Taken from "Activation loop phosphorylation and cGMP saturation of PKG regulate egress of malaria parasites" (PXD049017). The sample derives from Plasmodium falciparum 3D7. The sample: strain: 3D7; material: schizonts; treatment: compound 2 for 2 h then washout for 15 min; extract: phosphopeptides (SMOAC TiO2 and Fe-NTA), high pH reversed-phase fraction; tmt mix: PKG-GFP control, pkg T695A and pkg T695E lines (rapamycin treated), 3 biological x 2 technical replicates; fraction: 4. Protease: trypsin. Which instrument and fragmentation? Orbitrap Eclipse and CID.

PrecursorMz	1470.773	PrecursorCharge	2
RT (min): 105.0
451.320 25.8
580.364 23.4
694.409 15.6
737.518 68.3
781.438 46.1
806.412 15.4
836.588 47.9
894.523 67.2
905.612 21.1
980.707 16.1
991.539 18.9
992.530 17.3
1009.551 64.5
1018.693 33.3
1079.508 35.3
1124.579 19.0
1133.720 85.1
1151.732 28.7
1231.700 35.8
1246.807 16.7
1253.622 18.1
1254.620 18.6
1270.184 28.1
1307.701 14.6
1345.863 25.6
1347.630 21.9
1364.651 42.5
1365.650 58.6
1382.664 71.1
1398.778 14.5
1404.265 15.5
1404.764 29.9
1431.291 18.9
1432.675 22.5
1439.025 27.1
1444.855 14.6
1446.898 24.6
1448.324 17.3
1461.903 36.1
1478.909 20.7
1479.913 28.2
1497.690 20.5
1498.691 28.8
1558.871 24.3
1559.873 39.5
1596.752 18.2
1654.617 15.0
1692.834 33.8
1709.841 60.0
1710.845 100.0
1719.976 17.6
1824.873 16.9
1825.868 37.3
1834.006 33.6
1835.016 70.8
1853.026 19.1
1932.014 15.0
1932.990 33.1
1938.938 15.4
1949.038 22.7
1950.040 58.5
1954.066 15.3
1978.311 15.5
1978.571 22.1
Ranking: {"(tmtpro)-K(tmtpro)VS(ph)IDLVDEEDDISNEK(tmtpro)": "high"}
Intensity explained: 64%
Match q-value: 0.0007
Taxon: Plasmodium falciparum
Measured neutral mass: 2939.531 Da
Residues the ladder does not order: S3-I4
Peak identities:
- y1, 451.320
- y2, 580.364
- y3, 694.409
- b1, 737.518
- y4, 781.438
- b2, 836.588
- y5, 894.523
- b3-98, 905.612
- y6-18, 991.539
- y6-17, 992.530
- y6, 1009.551
- b4-98, 1018.693
- y7, 1124.579
- b5-98, 1133.720
- b5, 1231.700
- b6-98, 1246.807
- y8, 1253.622
- y8 isotope, 1254.620
- b7-98, 1345.863
- y9-18, 1364.651
- y9-17, 1365.650
- y9, 1382.664
- y10, 1497.690
- y10 isotope, 1498.691
- b8, 1558.871
- b8 isotope, 1559.873
- y11, 1596.752
- y12, 1709.841
- y12 isotope, 1710.845
- y13, 1824.873
- b11-98, 1834.006
- b11-98 isotope, 1835.016
- b12-98, 1949.038